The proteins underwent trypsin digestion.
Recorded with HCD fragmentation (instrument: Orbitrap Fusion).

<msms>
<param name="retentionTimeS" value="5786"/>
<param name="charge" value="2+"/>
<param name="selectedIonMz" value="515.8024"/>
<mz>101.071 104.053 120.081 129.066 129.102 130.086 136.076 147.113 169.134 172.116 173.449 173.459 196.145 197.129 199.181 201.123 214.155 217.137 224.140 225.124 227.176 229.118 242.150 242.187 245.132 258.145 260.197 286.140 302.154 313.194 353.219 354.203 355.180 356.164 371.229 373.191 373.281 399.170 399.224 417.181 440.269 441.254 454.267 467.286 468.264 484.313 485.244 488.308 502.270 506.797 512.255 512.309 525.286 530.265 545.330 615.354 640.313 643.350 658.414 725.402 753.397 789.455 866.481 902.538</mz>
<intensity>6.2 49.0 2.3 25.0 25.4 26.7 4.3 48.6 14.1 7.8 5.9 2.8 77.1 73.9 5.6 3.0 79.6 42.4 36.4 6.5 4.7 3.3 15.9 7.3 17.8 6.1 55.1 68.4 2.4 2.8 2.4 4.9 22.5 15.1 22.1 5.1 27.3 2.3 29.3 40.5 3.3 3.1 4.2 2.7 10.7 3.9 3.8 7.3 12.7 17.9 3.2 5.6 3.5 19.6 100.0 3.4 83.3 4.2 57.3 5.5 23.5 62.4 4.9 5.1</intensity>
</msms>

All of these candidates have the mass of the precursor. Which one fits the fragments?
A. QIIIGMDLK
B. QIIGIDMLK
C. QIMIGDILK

The answer is QIMIGDILK, option C. Tally of matched b and y ions: 5 for A, 5 for B and 10 for C.

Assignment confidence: confident
Labelled peaks:
ion	m/z
y(5)	545.330
b(6)-18	640.313
a(2)	214.155
IGD internal	286.140
y(7)	789.455
y(6)	658.414
y(2)	260.197
immonium M	104.053
y(1)	147.113
IM-28 internal	217.137
MIGD internal	417.181
b(2)-18	224.140
IGDI internal	399.224
y(3)	373.281
y(1)-17	130.086
y(1)-18	129.102
b(7)-18	753.397
b(3)-18	355.180
p-18^2	506.797
IM internal	245.132
b(2)	242.150
b(3)-17	356.164
b(4)-18	468.264
y(2)-18	242.187
y(4)	488.308
b(2)-17	225.124
a(1)	101.071
IL-28 internal	199.181
y(8)	902.538
b(3)	373.191
b(8)-18	866.481
IL internal	227.176
b(5)-18	525.286
DI internal	229.118
DI-28 internal	201.123
MIG internal	302.154